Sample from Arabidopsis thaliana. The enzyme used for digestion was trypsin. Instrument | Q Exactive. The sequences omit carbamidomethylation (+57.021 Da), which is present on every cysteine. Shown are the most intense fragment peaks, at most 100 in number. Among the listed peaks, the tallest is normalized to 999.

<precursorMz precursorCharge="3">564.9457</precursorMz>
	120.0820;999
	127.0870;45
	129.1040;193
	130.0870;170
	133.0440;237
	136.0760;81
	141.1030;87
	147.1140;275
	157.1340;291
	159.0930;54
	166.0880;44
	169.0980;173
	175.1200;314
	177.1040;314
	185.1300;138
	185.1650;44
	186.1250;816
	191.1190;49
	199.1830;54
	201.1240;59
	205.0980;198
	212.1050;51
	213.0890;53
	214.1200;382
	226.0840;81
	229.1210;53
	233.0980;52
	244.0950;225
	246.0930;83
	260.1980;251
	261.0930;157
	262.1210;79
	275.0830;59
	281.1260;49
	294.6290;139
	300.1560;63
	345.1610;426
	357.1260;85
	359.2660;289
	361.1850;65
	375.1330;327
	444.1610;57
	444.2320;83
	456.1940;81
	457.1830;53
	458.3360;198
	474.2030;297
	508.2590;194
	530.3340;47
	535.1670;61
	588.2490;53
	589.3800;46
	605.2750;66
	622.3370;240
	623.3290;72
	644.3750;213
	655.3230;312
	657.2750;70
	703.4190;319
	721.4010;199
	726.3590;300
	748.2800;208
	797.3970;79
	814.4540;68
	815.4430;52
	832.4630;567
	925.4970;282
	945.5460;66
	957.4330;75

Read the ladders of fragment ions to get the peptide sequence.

With a charge of 3+, the precursor at m/z 564.9457 amounts to 1691.815 Da as a neutral molecule.

Start at 19.018 (water plus a proton) and follow the y series from the C-terminus:
y1 147.1140: +128.0962 = K
y2 260.1980: +113.0840 = L/I
y3 359.2660: +99.0680 = V
y4 458.3360: +99.0700 = V
y5 589.3800: +131.0440 = M
y6 703.4190: +114.0390 = N
y7 832.4630: +129.0440 = E
y8 945.5460: +113.0830 = L/I
Between the last y ion and the whole peptide (MH+): 747.28 = a gap, not read here

Take a proton (1.007) as the start and read the b series from the N-terminus:
b2 214.1200: +213.1127 = perhaps G + R, or N + V (order unknown)
b3 345.1610: +131.0410 = M
b4 474.2030: +129.0420 = E
b5 588.2490: +114.0460 = N
b6 748.2800: +160.0310 = C(+57.02)

The steps fix <gap 213.1127>MENCLENMVVLK, where a mass stands for residues that they leave open. Each L may be isoleucine.

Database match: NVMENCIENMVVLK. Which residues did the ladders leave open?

- NV: calculated 213.111, observed 213.1127
Calculated mass 1691.804 Da; observed 1691.815 Da.

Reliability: 99%
Peak annotations: 186.1250 a2, 832.4630 y7, 345.1610 b3, 214.1200 b2, 375.1330 int MEN, 703.4190 y6, 474.2030 b4, 359.2660 y3, 147.1140 y1, 260.1980 y2, 133.0440 C(cam) immonium, 748.2800 b6, 458.3360 y4, 129.1040 y1-H2O, 130.0870 y1-NH3, 357.1260 int MEN-H2O, 444.2320 int NMVV, 456.1940 b4-H2O, 814.4540 y7-H2O, 945.5460 y8, 535.1670 int MENC, 457.1830 b4-NH3, 588.2490 b5, 815.4430 y7-NH3, 589.3800 y5